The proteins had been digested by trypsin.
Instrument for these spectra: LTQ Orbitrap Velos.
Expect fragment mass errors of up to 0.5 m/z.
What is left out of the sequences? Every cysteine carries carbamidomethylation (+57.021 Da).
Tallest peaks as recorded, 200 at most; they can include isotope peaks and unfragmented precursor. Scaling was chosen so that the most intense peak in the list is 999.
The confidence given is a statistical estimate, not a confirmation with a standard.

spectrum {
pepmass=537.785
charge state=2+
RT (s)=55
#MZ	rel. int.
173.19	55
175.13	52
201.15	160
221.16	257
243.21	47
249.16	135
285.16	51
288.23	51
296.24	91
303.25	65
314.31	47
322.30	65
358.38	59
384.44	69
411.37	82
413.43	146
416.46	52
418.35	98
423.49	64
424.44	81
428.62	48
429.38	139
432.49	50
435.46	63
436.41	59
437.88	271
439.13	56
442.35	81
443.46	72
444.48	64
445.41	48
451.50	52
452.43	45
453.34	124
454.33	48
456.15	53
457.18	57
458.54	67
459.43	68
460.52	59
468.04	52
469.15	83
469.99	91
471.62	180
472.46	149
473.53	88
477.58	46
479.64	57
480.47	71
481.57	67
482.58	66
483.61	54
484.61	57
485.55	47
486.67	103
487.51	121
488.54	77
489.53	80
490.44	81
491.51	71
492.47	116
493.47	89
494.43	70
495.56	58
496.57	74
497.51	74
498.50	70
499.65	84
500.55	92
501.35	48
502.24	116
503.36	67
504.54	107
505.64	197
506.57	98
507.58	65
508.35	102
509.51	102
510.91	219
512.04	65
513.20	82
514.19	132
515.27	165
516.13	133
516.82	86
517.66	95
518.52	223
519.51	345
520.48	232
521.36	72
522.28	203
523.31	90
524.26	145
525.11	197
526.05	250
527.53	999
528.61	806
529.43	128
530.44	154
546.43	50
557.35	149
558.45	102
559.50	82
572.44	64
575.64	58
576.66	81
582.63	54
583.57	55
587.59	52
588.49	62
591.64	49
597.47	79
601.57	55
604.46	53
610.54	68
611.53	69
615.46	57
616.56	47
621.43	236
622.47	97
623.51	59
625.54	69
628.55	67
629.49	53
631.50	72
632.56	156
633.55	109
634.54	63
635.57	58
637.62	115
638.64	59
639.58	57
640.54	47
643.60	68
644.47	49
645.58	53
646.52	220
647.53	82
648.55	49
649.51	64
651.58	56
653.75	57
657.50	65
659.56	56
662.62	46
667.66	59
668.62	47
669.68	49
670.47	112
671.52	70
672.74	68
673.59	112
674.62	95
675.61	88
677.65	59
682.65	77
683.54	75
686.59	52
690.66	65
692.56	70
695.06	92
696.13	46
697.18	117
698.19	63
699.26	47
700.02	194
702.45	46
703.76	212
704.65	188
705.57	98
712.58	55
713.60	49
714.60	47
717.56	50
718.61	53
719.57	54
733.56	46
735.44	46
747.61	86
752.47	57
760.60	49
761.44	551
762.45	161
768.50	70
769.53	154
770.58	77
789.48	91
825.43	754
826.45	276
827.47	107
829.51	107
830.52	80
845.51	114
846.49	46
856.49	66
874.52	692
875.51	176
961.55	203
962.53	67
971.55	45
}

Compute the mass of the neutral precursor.
Evaluating 2 × (m/z − 1.00728) gives 1073.555 Da.

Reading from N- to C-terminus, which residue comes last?
Lysine, symbol K.

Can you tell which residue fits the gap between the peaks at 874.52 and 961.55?
The gap equals 87.03 and corresponds to serine (S), which has a residue mass of 87.03.

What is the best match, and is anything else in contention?
1) ISIDLDDGVK [highly likely]

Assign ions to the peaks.
173.19 (a2), 201.15 (b2), 296.24 (b3-H2O), 303.25 (y3), 314.31 (b3), 411.37 (b4-H2O), 418.35 (y4), 429.38 (b4), 646.52 (y6), 647.53 (y6 13C), 657.50 (b6), 761.44 (y7), 762.45 (y7 13C), 829.51 (b8), 874.52 (y8), 875.51 (y8 13C), 961.55 (y9), 962.53 (y9 13C)